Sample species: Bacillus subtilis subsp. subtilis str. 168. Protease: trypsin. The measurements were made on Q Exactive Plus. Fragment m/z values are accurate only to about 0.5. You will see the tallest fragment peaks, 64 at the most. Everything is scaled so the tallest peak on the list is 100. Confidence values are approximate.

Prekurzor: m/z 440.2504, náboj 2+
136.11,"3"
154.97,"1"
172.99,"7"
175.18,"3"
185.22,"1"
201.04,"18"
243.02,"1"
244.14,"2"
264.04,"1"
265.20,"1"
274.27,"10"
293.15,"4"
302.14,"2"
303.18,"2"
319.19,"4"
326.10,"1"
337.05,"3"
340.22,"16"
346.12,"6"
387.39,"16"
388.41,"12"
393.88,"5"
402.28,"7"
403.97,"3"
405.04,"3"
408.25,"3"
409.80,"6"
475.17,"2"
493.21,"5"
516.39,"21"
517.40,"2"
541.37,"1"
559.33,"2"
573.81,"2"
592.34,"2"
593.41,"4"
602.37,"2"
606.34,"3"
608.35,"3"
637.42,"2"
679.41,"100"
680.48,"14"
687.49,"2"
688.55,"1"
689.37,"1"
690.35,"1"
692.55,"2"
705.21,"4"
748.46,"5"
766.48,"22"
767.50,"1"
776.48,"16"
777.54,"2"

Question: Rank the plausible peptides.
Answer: LSYEIVR, near certain, 99%

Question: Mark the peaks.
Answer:
136.11: immonium Y
175.18: y1
201.04: b2
274.27: y2
340.22: y5++
346.12: b3-H2O
387.39: y3
493.21: b4
516.39: y4
517.40: y4 iso1
606.34: b5
679.41: y5
680.48: y5 iso1
687.49: b6-H2O
688.55: b6-H2O iso1
705.21: b6
748.46: y6-H2O
766.48: y6
767.50: y6 iso1

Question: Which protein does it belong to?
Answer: Isopentenyl-diphosphate delta-isomerase (fni, P50740), residues 105 to 111.